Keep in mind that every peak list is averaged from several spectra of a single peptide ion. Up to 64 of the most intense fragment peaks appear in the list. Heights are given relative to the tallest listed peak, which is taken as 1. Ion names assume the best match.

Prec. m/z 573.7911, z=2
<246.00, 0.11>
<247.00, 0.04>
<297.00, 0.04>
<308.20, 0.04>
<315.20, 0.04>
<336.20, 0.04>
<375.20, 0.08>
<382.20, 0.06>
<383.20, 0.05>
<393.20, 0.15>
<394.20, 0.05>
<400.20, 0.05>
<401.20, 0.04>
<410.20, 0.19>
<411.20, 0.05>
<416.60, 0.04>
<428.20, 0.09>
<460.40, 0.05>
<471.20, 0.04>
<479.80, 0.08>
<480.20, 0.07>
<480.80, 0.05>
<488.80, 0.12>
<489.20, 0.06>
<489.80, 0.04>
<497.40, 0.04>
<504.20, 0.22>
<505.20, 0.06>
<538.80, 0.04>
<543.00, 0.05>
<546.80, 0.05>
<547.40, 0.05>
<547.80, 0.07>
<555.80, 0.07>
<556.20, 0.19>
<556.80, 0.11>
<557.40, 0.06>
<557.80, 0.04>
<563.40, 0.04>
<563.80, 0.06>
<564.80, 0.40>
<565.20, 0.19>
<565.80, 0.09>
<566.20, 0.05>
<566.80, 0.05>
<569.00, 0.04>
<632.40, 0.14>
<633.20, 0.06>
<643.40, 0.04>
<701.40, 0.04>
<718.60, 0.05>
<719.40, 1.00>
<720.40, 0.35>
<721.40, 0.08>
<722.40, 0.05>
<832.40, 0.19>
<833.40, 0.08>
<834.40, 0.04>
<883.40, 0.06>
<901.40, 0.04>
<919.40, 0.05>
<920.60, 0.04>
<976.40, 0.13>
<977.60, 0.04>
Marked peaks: 719.40 [y6] | 564.80 [p-H2O^2+] | 720.40 [y6 isotope] | 504.20 [y4] | 410.20 [b5-H2O] | 832.40 [y7] | 632.40 [y5] | 976.40 [y9] | 488.80 [y9^2+] | 246.00 [y2] | 428.20 [b5] | 479.80 [y9-H2O^2+] | 833.40 [y7 isotope] | 375.20 [y3] | 883.40 [b9-H2O] | 505.20 [y4 isotope] | 411.20 [b5-H2O isotope] | 400.20 [a5] | 919.40 [y8] | 977.60 [y9 isotope] | 643.40 [b7] | 315.20 [b4]
Best candidate: GLGSISQEEAR (confidence 0.99)
Modified residues: none | Elemental formula: C46H79N15O19 | Monoisotopic mass: 1145.5677 Da | Order not fixed by the main ion series: G1-L2, A10-R11

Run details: Sample organism: Danio rerio. The technique used to fragment the peptides was CID. Fragment m/z values are accurate only to about 0.5.